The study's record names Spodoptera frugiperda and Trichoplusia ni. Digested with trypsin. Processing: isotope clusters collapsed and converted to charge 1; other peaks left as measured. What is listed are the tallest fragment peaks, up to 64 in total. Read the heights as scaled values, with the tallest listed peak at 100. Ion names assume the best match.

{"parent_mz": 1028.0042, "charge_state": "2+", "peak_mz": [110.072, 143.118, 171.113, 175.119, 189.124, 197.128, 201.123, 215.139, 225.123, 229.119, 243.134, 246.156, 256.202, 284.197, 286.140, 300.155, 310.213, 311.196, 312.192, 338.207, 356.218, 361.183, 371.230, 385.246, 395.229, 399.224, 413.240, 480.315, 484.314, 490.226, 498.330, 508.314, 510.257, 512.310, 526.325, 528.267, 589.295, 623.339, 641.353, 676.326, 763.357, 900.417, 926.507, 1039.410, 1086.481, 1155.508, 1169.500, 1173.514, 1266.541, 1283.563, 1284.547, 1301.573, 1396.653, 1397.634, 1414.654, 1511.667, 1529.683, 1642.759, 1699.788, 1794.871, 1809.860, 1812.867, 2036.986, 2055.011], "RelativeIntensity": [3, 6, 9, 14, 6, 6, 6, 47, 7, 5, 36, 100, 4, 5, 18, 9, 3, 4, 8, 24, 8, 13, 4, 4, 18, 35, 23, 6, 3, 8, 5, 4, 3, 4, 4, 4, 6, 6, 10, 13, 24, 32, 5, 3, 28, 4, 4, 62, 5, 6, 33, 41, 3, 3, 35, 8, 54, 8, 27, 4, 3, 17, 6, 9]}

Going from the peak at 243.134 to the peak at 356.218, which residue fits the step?
Subtraction gives 113.084, which matches the residue mass of leucine or isoleucine (L/I) (113.084).

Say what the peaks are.
y1 (175.119); y2 (246.156); y3 (361.183); y4 (490.226); y5 (589.295); y6 (676.326); y7 (763.357); y8 (900.417); y10 (1086.481); y11 (1173.514); y12 (1301.573); y13 (1414.654); y14 (1529.683); y15 (1642.759); y16 (1699.788); y17 (1812.867); b2 (243.134); b3 (356.218); b4 (413.240); b5 (526.325); b6 (641.353); b17 (1809.860); y11-H2O (1155.508); y12-H2O (1283.563); y12-NH3 (1284.547); y13-H2O (1396.653); y13-NH3 (1397.634); y14-H2O (1511.667); y17-H2O (1794.871); b2-H2O (225.123); b3-H2O (338.207); b4-H2O (395.229); b5-H2O (508.314); b6-H2O (623.339); a2 (215.139); a4 (385.246); a5 (498.330); p (2055.011); int. LG-CO (143.118); int. LG (171.113); int. ID-CO (201.123); int. ID (229.119); int. ILG (284.197); int. GID (286.140); int. LGID (399.224); H immonium (110.072)

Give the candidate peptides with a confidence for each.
{"EILGIDIQSGEHSSVEDAR": 0.99}

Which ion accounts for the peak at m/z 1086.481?
Identity of m/z 1086.481: y10 - the last 10 residues (GEHSSVEDAR), charge 1+.

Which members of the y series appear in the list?
y1, y2, y3, y4, y5, y6, y7, y8, y10, y11, y12, y13, y14, y15, y16 and y17.

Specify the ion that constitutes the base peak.
Identity of m/z 246.156: y2 - the last 2 residues (AR), charge 1+.

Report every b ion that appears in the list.
b2, b3, b4, b5, b6 and b17.